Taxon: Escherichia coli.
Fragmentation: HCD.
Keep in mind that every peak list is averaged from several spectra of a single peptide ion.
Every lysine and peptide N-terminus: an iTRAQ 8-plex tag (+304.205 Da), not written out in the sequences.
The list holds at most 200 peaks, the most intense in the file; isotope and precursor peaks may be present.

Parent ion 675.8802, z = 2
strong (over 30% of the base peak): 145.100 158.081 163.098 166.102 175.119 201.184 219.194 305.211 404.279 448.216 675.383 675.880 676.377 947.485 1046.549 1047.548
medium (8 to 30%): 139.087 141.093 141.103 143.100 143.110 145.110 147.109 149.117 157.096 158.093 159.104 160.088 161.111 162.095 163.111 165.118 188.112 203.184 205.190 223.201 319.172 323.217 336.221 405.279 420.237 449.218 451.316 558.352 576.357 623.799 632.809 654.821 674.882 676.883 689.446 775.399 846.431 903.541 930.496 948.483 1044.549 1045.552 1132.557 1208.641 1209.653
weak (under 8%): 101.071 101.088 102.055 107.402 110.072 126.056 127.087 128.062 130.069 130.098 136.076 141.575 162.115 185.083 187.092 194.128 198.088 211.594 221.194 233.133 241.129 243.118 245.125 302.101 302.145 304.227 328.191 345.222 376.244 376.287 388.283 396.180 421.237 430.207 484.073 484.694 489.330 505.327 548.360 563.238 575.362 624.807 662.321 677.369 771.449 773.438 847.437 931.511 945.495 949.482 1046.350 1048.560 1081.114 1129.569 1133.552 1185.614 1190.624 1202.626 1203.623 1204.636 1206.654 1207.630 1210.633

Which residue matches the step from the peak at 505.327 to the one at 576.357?
A residue mass of 71.037, that of alanine (A), matches the observed gap of 71.030.

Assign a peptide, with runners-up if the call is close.
VTALVDEGSR
Assignment confidence: 99%

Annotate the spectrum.
675.880 -> precursor++, 175.119 -> y1, 676.377 -> precursor++ M+1, 448.216 -> y4, 404.279 -> b1, 947.485 -> y9, 305.211 -> tag ion, 319.172 -> y3, 676.883 -> precursor++ M+2, 948.483 -> y9 M+1, 158.093 -> y1-NH3, 576.357 -> b3, 846.431 -> y8, 558.352 -> b3-H2O, 903.541 -> b6, 689.446 -> b4, 449.218 -> y4 M+1, 775.399 -> y7, 405.279 -> b1 M+1, 376.287 -> a1, 505.327 -> b2, 949.482 -> y9 M+2, 302.145 -> y3-NH3, 563.238 -> y5, 847.437 -> y8 M+1, 245.125 -> y2-NH3, 430.207 -> y4-H2O, 662.321 -> y6, 102.055 -> Imm-E, 302.101 -> int. DEG, 328.191 -> int. LVD, 548.360 -> a3

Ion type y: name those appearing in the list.
y1, y3, y4, y5, y6, y7, y8 and y9.

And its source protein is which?
Multidrug resistance protein MdtE (mdtE, P37636), residues 289 to 298.

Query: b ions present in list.
b1, b2, b3, b4 and b6.

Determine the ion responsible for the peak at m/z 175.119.
m/z: 175.119 | Ion: y1 | Description: the last residue (R), charge 1+